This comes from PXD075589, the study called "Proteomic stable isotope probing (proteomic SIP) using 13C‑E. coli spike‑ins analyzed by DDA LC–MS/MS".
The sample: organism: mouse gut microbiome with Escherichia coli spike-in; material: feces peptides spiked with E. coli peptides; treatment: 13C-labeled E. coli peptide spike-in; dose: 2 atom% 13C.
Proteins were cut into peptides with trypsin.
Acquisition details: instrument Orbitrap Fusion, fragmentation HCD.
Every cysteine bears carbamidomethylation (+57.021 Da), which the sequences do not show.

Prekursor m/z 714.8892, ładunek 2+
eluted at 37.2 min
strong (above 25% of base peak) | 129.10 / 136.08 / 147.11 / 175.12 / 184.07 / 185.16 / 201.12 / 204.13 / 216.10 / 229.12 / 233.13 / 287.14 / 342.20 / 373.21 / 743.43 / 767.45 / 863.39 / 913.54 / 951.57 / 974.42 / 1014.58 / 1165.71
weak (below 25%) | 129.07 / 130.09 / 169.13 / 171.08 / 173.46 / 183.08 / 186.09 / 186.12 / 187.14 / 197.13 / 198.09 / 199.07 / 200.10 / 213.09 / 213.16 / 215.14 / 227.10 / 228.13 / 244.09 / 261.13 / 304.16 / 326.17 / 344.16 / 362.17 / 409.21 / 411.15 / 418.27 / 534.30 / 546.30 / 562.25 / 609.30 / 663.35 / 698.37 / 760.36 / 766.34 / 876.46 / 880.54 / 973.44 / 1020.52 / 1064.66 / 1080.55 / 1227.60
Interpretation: TNAQTGLPEVTIGK (confidence 99%)
Modified residues: none | Elemental formula: C61H105N17O22 | Theoretical neutral mass: 1427.7620 Da | Backbone bonds with an ion: 8 of 13 | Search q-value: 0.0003 | Neutral mass: 1427.764 Da
Explained peaks: y1 (147.11), y2 (204.13), y4 (418.27), y7 (743.43), y9 (913.54), y10 (1014.58), b2 (216.10), b3 (287.14), y1-18 (129.10), y1-17 (130.09), y2-18 (186.12), b2-18 (198.09), b2-17 (199.07), internal-PEV (326.17)
Further peaks fit a co-eluting peptide: M[Oxidation]ITLAIPVNKPGR (2+), giving y1 (175.12), b2 (261.13), b3 (362.17), b5 (546.30), y7 (767.45), y8 (880.54), y9 (951.57), y10 (1064.66), y11 (1165.71)